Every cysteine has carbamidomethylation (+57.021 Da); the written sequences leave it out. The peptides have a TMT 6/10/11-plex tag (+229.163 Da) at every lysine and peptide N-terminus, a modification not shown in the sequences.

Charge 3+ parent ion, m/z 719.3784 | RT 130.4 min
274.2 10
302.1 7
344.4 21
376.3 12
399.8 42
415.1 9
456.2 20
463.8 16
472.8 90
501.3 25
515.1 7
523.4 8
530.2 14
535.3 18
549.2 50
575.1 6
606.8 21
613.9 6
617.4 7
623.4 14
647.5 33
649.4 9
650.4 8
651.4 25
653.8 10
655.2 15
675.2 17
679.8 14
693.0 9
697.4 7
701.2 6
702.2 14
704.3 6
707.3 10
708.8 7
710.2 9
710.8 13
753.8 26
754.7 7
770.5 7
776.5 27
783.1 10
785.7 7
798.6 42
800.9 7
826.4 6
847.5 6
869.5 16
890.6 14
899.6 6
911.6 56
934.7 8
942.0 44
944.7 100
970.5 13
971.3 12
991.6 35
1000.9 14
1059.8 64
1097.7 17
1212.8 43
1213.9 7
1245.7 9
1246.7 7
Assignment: NPPIM[Oxidation]LWDPATCQLVR
Estimated confidence: 0.99
Modifications: oxidation on M5 | Calculated monoisotopic mass: 2155.1121 Da | Error: +0.6 ppm | Backbone bonds with an ion: 11 of 15 | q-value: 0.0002 | Measured neutral mass: 2155.113 Da | Residues the ladder does not order: P2-I4, C12-L14
Marked peaks: y2 (274.2); b1 (344.4); b5 2+ (399.8); y8 2+ (472.8); b8 2+ (606.8); y10 2+ or a4 (623.4); b4 (651.4); y5 (675.2); y11 2+ (679.8); y12 2+ (753.8); a5 (770.5); y6 (776.5); b5 (798.6); y7 (847.5); b6 (911.6); b14 2+ (942.0); y8 (944.7); b15 2+ (991.6); y9 (1059.8); b7 (1097.7); b8 (1212.8); b8 isotope (1213.9); y10 (1245.7); y10 isotope (1246.7)

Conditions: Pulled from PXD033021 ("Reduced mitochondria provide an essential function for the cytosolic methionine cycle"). The sample was prepared from Paratrimastix pyriformis. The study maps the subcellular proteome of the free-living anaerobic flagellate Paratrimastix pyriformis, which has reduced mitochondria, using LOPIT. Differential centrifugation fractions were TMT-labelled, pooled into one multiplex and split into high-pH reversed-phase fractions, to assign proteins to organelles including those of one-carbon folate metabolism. Recorded for this sample: material: cells; tmt channels: differential centrifugation subcellular fractions (LOPIT). The proteins had been digested by trypsin. MS instrument: Orbitrap Fusion | fragmentation: CID. Fragment masses are of low resolution, good to about 0.5 m/z.